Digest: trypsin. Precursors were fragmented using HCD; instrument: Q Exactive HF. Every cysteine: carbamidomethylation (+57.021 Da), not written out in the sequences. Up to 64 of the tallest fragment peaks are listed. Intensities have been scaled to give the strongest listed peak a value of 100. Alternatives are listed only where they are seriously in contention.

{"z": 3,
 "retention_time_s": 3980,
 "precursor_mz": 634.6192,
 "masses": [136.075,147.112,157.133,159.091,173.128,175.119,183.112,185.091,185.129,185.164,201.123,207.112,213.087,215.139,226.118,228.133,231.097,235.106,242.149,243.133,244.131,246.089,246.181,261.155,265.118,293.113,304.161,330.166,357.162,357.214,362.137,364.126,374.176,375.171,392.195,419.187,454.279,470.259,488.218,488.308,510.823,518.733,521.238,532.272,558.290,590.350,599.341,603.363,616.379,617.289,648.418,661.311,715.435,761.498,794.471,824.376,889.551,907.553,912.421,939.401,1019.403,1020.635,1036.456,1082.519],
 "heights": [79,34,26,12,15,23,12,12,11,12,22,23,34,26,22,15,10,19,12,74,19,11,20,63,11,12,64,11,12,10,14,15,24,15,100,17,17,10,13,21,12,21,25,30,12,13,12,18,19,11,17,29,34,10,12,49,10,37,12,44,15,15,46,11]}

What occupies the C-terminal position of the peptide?
The residue is arginine (R).

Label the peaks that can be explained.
{"Y immonium": 136.075, "y2": 304.161, "y6": 824.376, "y8": 1036.456, "y7": 939.401, "y4": 532.272, "y5": 661.311, "int. EML": 374.176, "y1": 175.119, "b2": 201.123, "y8++": 518.733, "y3": 419.187, "a2": 173.128, "int. TEM": 362.137, "b2-H2O": 183.112, "b3": 330.166}

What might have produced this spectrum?
VTEMLEYPDYELDER (99%)

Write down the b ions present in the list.
b2 and b3.